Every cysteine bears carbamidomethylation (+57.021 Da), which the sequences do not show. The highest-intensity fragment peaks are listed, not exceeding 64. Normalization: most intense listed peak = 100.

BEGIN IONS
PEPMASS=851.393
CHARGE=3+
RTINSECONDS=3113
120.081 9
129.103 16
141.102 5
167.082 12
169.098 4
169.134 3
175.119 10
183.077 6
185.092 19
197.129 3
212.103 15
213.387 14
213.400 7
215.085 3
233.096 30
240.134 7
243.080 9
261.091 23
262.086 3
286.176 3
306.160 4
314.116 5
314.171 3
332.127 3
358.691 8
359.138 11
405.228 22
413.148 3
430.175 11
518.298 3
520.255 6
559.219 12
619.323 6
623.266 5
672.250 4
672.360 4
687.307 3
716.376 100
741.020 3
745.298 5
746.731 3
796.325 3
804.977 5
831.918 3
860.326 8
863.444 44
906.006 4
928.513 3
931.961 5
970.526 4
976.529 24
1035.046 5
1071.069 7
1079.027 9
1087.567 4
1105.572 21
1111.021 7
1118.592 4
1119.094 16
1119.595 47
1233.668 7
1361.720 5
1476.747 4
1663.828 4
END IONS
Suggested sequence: EMAPNM[Oxidation]AEWDQKELFPVDVMR
Reliability: 99%
Chemical formula: C111H170N28O35S3; Matched intensity: 68%; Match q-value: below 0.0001; Source protein: Isobutyryl-CoA dehydrogenase, mitochondrial (ACAD8, Q9UKU7)
Assigned peaks:
120.08,immonium F
141.10,int. AP-CO
169.10,int. AP
169.13,int. PV-CO
175.12,y1
197.13,int. PV
212.10,int. PN
233.10,a2
243.08,b2-H2O
261.09,b2
262.09,int. NM[Oxidation]
306.16,y2
314.12,b3-H2O
314.17,int. VDV
332.13,b3
358.69,y6^2+
359.14,int. PNM[Oxidation]
405.23,y3
430.18,int. WDQ
518.30,int. KELF
520.26,y4
559.22,int. EWDQ
619.32,y5
672.25,b6-H2O
672.36,y11-H2O^2+
716.38,y6
741.02,y18^3+
745.30,int. PNM[Oxidation]AEW
831.92,y13^2+
863.44,y7
931.96,y15^2+
976.53,y8
1079.03,y18-CH4SO^2+
1087.57,y9-H2O
1105.57,y9
1111.02,y18^2+
1233.67,y10
1361.72,y11
1476.75,y12

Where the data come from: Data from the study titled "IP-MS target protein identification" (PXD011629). Sample details: material: SDS-PAGE gel band of immunoprecipitate; treatment: immunoprecipitation with monoclonal antibody; extract: antibody pull-down, in-gel digest. The peptides result from digestion with trypsin. The peptide ions were fragmented by HCD.